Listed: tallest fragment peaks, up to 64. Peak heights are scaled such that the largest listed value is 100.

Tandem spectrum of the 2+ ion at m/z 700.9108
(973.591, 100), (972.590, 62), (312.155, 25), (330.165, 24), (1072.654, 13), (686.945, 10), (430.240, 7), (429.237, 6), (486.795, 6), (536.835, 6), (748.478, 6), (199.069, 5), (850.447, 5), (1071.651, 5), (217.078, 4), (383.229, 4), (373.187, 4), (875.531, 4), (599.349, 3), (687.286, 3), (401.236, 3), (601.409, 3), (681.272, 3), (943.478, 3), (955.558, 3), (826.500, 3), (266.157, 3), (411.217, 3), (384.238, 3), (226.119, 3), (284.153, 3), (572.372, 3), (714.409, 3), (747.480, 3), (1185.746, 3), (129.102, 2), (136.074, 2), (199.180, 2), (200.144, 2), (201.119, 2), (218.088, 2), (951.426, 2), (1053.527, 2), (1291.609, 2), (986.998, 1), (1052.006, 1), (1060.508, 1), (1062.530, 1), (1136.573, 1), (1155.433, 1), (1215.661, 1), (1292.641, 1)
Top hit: ESIVPQFILNLK
Reliability: strong
Molecular formula: C66H109N15O18 | Monoisotopic mass: 1399.8075 Da | Intensity explained: 44% | Bonds covered: 5 of 11 | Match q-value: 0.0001 | Observed mass: 1399.807 Da | Order not fixed by the main ion series: E1-S2, F7-K12
Fragment matches:
y1-18: 129.102
b2-18: 199.069
b2: 217.078
int. PQ: 226.119
b3-18: 312.155
b3: 330.165
int. PQF: 373.187
a4: 401.236
b4-18: 411.217
b4: 429.237
y8^2: 486.795
int. PQFIL: 599.349
y6: 747.480
y7: 875.531
y8-17: 955.558
y8: 972.590
y9: 1071.651

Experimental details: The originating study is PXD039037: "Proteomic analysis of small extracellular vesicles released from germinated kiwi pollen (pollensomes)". Organism: Actinidia chinensis. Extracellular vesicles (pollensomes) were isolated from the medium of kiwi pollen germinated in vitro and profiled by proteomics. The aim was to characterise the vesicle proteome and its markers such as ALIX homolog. enzyme=trypsin. What were the spectra measured on? TripleTOF 6600.